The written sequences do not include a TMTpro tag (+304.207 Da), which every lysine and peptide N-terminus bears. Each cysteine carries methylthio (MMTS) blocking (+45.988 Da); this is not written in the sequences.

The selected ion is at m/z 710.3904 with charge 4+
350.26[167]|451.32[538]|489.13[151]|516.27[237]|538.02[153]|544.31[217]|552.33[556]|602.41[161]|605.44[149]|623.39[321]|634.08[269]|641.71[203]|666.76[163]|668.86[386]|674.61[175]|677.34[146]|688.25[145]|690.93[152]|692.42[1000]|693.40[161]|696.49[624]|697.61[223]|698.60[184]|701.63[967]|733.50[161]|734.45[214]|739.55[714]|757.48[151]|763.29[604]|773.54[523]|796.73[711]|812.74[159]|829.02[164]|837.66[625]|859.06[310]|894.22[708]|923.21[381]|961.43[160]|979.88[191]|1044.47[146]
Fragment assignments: y1 at 451.32, b7^2 at 538.02, y2 at 552.33, y3-H2O at 605.44, y3 at 623.39, b9^2 at 666.76, a4 at 733.50, y4-H2O at 734.45, b12^2 at 859.06, b13^2 at 923.21, b6 at 961.43, b14^2 at 979.88, b15^2 at 1044.47
Sequences that fit:
  ETLIAEIEELDRQNQEATK, almost certain
Mods: only the fixed ones
Mass error: +2.0 ppm
Cleavages seen: 10 of 18
Taxon: Homo sapiens
Measured neutral mass: 2837.532 Da

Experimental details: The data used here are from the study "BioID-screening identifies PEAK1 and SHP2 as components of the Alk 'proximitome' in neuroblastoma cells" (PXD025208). organism=Homo sapiens. Conditions of this sample: strain: neuroblastoma cell line expressing inducible ALK-BirA*; material: cells; extract: streptavidin pull-down of biotinylated proteins. Protease used: trypsin. Instrument: Orbitrap Fusion Lumos; fragmentation: CID. The fragment scans are low resolution (about ±0.5 m/z).